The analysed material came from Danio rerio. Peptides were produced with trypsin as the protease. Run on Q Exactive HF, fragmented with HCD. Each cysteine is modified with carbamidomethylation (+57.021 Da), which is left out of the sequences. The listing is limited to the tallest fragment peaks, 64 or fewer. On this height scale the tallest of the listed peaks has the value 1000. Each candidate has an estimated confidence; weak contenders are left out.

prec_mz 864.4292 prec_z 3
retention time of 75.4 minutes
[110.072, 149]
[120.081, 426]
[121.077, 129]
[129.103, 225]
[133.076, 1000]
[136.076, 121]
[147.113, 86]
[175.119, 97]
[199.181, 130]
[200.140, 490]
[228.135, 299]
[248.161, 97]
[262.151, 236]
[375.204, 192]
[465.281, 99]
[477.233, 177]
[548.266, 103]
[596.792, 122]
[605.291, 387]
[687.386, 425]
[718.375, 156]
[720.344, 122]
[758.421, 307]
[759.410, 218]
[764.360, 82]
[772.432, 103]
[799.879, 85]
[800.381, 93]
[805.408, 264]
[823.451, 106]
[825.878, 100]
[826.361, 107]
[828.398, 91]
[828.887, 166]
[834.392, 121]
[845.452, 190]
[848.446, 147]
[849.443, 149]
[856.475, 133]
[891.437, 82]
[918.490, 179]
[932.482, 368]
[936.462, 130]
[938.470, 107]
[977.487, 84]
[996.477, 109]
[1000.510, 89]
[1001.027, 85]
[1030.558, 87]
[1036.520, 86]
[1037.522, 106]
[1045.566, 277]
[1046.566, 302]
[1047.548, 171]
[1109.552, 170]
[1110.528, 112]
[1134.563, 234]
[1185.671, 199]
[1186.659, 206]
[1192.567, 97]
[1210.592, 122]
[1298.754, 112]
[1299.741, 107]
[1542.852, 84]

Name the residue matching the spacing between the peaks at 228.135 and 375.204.
Subtraction gives 147.069, which matches the residue mass of phenylalanine (F) (147.068).

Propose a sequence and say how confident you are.
NIFFSPFSVSM[+15.9949]ALSELSLGAGGDTK, 99%

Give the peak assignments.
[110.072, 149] none
[120.081, 426] F immonium
[121.077, 129] none
[129.103, 225] y1-H2O
[133.076, 1000] none
[136.076, 121] none
[147.113, 86] y1
[175.119, 97] none
[199.181, 130] none
[200.140, 490] a2
[228.135, 299] b2
[248.161, 97] y2
[262.151, 236] none
[375.204, 192] b3
[465.281, 99] none
[477.233, 177] y5
[548.266, 103] y6
[596.792, 122] none
[605.291, 387] y7
[687.386, 425] none
[718.375, 156] y8
[720.344, 122] none
[758.421, 307] none
[759.410, 218] none
[764.360, 82] none
[772.432, 103] none
[799.879, 85] none
[800.381, 93] none
[805.408, 264] y9
[823.451, 106] none
[825.878, 100] none
[826.361, 107] none
[828.398, 91] none
[828.887, 166] none
[834.392, 121] none
[845.452, 190] none
[848.446, 147] none
[849.443, 149] none
[856.475, 133] none
[891.437, 82] none
[918.490, 179] y10
[932.482, 368] none
[936.462, 130] none
[938.470, 107] none
[977.487, 84] none
[996.477, 109] none
[1000.510, 89] none
[1001.027, 85] none
[1030.558, 87] none
[1036.520, 86] none
[1037.522, 106] none
[1045.566, 277] none
[1046.566, 302] none
[1047.548, 171] none
[1109.552, 170] none
[1110.528, 112] none
[1134.563, 234] y12
[1185.671, 199] none
[1186.659, 206] none
[1192.567, 97] none
[1210.592, 122] none
[1298.754, 112] none
[1299.741, 107] none
[1542.852, 84] none

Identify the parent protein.
Thyroxine-binding globulin (zgc:174259, A0AB40EBQ7), residues 61 to 85; the same sequence is also encoded elsewhere (other genes: 5).

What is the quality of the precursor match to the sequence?
theoretical_mz=864.4281; error=+1.3 ppm.

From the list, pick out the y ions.
y1, y2, y5, y6, y7, y8, y9, y10 and y12.